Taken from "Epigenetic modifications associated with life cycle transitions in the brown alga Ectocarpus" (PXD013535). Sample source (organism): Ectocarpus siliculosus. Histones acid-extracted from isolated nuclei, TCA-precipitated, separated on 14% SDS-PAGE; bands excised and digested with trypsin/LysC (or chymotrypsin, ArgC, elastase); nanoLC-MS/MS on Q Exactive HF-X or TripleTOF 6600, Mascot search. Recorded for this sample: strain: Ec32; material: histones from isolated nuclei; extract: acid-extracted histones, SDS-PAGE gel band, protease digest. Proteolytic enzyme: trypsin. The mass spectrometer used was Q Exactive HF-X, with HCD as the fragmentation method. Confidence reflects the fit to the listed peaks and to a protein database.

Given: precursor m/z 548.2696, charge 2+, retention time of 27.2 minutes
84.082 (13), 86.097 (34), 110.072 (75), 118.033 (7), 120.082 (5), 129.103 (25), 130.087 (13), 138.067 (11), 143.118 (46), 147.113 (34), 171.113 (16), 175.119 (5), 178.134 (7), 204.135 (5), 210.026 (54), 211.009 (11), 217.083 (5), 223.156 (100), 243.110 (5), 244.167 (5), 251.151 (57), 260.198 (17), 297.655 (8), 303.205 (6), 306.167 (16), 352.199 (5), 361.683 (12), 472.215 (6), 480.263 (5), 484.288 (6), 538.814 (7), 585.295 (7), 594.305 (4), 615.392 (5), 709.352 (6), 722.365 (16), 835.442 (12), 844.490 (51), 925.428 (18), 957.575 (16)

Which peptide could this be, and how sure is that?
AVSEYNEVGK (confidence 99%)

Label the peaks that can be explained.
- K-NH3 immonium, 84.082
- y1-H2O, 129.103
- y1-NH3, 130.087
- a2, 143.118
- y1, 147.113
- b2, 171.113
- y2, 204.135
- y3, 303.205
- y6, 709.352
- y8, 925.428
Likely also present: HITQNQLLK/2 at m/z 547.82, with b2 251.151, y2 260.198, b3 352.199, b6 722.365, b7 835.442, y7 844.490, y8 957.575